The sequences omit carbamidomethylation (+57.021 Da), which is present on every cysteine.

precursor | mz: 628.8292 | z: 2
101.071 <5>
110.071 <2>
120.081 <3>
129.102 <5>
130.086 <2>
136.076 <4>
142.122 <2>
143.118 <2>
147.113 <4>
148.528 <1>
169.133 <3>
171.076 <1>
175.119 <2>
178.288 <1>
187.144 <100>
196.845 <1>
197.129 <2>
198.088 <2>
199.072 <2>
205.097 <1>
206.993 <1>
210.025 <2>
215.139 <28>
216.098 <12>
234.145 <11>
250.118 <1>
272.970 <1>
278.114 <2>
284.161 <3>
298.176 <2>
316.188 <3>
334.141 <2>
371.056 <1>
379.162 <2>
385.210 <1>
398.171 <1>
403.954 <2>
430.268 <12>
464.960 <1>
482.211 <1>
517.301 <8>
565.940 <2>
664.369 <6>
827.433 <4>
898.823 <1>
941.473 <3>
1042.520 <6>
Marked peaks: 147.113 -> y1 +K, 234.145 -> y2 +S, 430.268 -> y4 +PV, 517.301 -> y5 +S, 664.369 -> y6 +F, 827.433 -> y7 +Y, 941.473 -> y8 +N, 1042.520 -> y9 +T, 215.139 -> b2 +TI, 316.188 -> b3 +T, 129.102 -> y1-18, 130.086 -> y1-17, 197.129 -> b2-18, 298.176 -> b3-18, 187.144 -> a2, 198.088 -> int(TN-18), 216.098 -> int(TN), 250.118 -> int(NY-28), 278.114 -> int(NY), 284.161 -> int(SPV), 379.162 -> int(TNY), 398.171 -> int(YFS), 120.081 -> immonium F, 136.076 -> immonium Y
Best hit: TITNYFSPVSK (prob. 99%)
Modifications: none
Elemental formula: C58H89N13O18
Calculated mass: 1255.6449 Da
Explained intensity: 85%
Bond coverage: 8 of 10
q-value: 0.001
Observed mass: 1255.644 Da
Order taken from the database: T1-I2, P8-V9

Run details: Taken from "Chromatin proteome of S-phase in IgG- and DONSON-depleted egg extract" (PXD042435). The biological source of the sample is Xenopus laevis. Conditions of this sample: material: egg extract replicating chromatin; fraction: band 04. The enzyme used for digestion was trypsin. MS used: Orbitrap Fusion Lumos.